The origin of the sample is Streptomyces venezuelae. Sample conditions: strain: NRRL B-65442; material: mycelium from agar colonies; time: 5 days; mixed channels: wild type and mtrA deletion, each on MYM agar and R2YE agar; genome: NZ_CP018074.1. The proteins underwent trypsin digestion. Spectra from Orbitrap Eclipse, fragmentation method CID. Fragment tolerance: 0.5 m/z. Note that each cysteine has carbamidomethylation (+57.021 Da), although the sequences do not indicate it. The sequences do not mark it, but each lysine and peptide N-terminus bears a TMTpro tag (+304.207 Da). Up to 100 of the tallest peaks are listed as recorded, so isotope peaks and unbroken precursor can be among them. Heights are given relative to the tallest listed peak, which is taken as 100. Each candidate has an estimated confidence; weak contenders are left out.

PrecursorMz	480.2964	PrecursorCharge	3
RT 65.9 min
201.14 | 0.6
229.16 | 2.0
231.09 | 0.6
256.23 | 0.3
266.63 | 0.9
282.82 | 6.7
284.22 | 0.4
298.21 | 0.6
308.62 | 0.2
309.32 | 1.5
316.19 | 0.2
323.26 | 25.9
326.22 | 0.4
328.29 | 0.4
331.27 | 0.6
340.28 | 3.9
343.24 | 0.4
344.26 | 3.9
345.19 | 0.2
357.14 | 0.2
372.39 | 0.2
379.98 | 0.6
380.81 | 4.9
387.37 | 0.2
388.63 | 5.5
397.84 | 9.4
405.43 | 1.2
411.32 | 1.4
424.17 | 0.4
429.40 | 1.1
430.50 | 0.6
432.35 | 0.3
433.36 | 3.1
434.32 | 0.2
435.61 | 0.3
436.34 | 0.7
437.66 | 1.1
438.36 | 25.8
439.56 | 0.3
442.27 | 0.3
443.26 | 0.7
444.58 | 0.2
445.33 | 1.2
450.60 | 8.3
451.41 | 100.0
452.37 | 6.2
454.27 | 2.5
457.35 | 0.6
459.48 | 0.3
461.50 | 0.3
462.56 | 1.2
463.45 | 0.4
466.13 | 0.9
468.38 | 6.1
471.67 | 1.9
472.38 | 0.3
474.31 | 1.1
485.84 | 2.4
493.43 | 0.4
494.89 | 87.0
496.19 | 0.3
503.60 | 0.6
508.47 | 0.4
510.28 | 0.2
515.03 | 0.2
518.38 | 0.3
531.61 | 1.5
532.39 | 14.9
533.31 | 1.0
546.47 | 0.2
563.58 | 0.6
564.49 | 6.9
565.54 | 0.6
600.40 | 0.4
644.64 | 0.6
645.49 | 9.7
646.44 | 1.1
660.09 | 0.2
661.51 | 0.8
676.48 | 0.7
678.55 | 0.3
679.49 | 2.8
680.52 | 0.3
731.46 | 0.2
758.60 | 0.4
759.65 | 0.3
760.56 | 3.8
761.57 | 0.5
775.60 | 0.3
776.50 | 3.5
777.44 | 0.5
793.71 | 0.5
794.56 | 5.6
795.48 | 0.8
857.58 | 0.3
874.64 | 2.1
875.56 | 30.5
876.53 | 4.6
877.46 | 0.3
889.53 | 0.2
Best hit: QVIDDLK
Posterior probability: 0.50
Other candidates: QVIDDIK, 0.50
Mass alone cannot separate the I and L versions.
Precursor neutral mass: 1437.867 Da
What each peak is (first sequence):
282.82 y2++
323.26 b3++
340.28 y3++
380.81 b4++
397.84 y4++
438.36 b5++
451.41 y1+
452.37 y1+ isotope
454.27 y5++
485.84 b6-H2O++
494.89 b6++
532.39 b2+
533.31 b2+ isotope
564.49 y2+
565.54 y2+ isotope
645.49 b3+
646.44 b3+ isotope
679.49 y3+
680.52 y3+ isotope
760.56 b4+
761.57 b4+ isotope
776.50 y4-H2O+
777.44 y4-H2O+ isotope
794.56 y4+
795.48 y4+ isotope
875.56 b5+
876.53 b5+ isotope